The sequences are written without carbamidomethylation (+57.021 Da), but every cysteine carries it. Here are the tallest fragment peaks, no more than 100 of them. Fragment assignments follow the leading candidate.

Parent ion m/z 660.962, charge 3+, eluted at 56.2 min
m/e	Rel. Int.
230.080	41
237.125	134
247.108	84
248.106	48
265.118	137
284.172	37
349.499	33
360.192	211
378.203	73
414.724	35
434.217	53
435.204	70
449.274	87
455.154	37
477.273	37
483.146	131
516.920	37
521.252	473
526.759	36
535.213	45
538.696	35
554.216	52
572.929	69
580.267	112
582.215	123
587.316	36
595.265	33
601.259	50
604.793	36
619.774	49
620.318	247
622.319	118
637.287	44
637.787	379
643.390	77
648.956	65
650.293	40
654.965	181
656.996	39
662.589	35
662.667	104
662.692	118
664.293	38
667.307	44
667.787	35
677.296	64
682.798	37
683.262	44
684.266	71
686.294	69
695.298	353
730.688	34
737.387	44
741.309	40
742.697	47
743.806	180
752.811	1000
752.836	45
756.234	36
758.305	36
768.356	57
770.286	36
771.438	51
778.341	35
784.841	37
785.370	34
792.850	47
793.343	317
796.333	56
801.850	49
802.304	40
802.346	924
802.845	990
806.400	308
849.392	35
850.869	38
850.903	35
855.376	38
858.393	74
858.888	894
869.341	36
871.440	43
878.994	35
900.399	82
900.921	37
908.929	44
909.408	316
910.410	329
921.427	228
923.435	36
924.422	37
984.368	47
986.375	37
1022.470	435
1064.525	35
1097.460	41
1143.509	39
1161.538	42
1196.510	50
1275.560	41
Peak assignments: 237.13 is a2, 247.11 is b2-18, 265.12 is b2, 360.19 is b3-18, 378.20 is b3, 434.22 is y3, 449.27 is a4, 477.27 is b4, 483.15 is int DDN(deam)H, 521.25 is y4, 572.93 is y14^3, 580.27 is y9^2, 620.32 is y5, 637.79 is y10^2, 654.97 is precursor-18^3, 686.29 is y11-18^2, 695.30 is y11^2, 743.81 is y12-18^2, 752.81 is y12^2, 793.34 is y13-18^2, 802.35 is y13^2, 802.85 is y13^2+i, 806.40 is y6, 858.89 is y14^2, 900.40 is y15-18^2, 909.41 is y15^2, 921.43 is y7, 1022.47 is y8
Proposed peptides: {"YTIVDDN(deam)HTDWVSCVR": 0.98}
Chemical formula: C85H125N23O30S | Theoretical neutral mass: 1979.8683 Da | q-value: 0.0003 | Observed mass: 1979.864 Da

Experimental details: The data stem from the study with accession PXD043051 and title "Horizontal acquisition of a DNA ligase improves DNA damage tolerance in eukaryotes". Material from Adineta vaga was analysed. Protease: trypsin. Spectra from timsTOF Pro.